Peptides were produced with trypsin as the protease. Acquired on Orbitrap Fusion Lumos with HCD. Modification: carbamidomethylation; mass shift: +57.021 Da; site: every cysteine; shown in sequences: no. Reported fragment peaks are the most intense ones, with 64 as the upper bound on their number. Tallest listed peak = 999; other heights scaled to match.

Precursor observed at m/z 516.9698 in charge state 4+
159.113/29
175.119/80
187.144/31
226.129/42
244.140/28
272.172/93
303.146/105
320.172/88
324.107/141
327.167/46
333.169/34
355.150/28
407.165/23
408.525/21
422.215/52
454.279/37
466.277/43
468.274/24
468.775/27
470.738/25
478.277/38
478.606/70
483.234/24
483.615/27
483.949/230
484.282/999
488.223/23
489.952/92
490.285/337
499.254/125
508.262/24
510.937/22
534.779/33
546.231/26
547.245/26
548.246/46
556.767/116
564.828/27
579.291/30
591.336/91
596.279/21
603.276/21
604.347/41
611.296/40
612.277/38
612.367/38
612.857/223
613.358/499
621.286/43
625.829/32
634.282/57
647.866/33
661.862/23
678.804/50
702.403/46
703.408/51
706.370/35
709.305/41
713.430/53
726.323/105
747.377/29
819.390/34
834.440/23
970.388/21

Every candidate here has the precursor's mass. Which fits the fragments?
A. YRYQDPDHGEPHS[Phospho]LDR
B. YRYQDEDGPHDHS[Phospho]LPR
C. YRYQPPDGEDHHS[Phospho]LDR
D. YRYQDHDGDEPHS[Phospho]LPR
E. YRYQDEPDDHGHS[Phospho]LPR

Candidate B: YRYQDEDGPHDHS[Phospho]LPR. Series b and y, matched ions: 5 for A, 8 for B, 4 for C, 6 for D and 6 for E.

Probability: 99%
Peak annotations:
mz,ion
175.119,y1
272.172,y2
303.146,b2-NH3
320.172,b2
355.150,b5-NH3++
407.165,internal DGPH
422.215,y7-H3PO4++
454.279,y4-H3PO4
470.738,y8-H3PO4++
483.234,b3
499.254,y9-H3PO4++
548.246,y9++
556.767,y10-H3PO4++
591.336,y5-H3PO4
611.296,b4
621.286,y11-H3PO4++
678.804,y12-H3PO4++
706.370,y6-H3PO4
709.305,b5-NH3
726.323,b5
970.388,b7